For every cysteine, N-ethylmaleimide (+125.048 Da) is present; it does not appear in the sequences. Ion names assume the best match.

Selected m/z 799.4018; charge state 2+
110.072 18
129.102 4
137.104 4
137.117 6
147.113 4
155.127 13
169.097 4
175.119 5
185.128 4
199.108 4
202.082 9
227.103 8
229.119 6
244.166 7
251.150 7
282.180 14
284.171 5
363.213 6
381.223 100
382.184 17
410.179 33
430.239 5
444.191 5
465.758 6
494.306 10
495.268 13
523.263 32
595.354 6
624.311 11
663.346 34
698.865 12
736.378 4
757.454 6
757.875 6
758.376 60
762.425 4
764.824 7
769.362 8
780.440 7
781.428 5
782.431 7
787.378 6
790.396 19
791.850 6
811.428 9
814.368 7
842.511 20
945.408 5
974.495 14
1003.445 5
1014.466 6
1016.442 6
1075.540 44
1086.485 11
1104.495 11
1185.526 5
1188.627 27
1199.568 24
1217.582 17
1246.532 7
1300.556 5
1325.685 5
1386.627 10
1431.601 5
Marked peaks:
155.127 → y1
284.171 → y2
381.223 → y3
494.306 → y4
595.354 → y5
811.428 → y7
974.495 → y8
1075.540 → y9
1188.627 → y10
1325.685 → y11
663.346 → y11++
698.865 → y12++
202.082 → b2
410.179 → b4
523.263 → b5
624.311 → b6
787.378 → b7
1003.445 → b9
1104.495 → b10
1217.582 → b11
137.117 → y1-H2O
363.213 → y3-H2O
769.362 → b7-H2O
1086.485 → b10-H2O
1199.568 → b11-H2O
382.184 → a4
495.268 → a5
790.396 → precursor-H2O++
199.108 → internal PE-CO
227.103 → internal PE
251.150 → internal HL
110.072 → imm(H)
What it could be: {"SNAHLTYSETLPEK(+8.01)": "99%"}
Elemental formula: C63[13C]6H108N16[15N]2O25
Theoretical neutral mass: 1596.7875 Da
Precursor mass error: +1.0 ppm
Intensity explained: 68%
From protein: Sphingosine-1-phosphate lyase (Sply, Q9V7Y2)
Neutral mass: 1596.789 Da
Stretches of unproven order: S1-N2, S8-E9

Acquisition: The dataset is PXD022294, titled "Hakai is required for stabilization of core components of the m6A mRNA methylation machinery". Sample species: Drosophila melanogaster. Cleavage enzyme: trypsin. The spectra come from Q Exactive Plus, and fragmentation was by HCD.